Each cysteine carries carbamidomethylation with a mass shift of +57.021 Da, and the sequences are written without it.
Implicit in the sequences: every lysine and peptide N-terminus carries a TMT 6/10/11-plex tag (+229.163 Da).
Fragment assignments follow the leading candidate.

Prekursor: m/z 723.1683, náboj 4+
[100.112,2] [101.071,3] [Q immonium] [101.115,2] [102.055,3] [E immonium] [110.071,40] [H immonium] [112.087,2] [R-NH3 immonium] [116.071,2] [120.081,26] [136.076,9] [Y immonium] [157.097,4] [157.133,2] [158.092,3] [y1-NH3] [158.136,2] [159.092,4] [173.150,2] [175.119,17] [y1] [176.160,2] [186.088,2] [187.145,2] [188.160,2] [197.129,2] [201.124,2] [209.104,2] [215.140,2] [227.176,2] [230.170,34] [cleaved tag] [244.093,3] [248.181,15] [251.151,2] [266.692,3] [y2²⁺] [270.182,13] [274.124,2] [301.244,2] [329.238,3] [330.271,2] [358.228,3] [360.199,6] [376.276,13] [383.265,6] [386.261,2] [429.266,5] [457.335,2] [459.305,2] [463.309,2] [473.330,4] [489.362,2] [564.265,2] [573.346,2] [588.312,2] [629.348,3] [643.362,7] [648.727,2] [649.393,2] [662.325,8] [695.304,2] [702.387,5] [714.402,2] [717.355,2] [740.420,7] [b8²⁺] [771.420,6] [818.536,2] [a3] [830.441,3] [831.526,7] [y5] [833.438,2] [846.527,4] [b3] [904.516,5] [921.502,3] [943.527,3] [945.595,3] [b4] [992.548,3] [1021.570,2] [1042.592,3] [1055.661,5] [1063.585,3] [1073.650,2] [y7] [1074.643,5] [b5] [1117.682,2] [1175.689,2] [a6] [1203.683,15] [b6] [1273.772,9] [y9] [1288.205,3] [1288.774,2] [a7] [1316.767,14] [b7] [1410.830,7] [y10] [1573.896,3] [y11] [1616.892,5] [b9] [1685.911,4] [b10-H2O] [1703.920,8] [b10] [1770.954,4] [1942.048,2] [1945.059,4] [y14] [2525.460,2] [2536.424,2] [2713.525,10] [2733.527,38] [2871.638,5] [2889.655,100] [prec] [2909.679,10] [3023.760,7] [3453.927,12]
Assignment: MKQVEELYHSLLELGEKR [firm]
Error: +1.3 ppm | Backbone bonds with an ion: 12 of 17 | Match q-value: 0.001 | Protein match: Spectrin alpha chain, non-erythrocytic 1 (SPTAN1, Q13813) | Species: Homo sapiens | Precursor neutral mass: 2888.644 Da | Stretches of unproven order: M1-Q3, L12-E13, L14-E16

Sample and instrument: The origin of the sample is Homo sapiens. Experimental condition: material: esophageal biopsy; multiplexed: Barrett's esophagus, paired adjacent normal and non-Barrett's control biopsies. Enzyme used for proteolysis: trypsin. MS/MS acquired on Q Exactive HF-X. Multiply charged fragments may be listed at their singly charged m/z, since the data were charge-deconvoluted.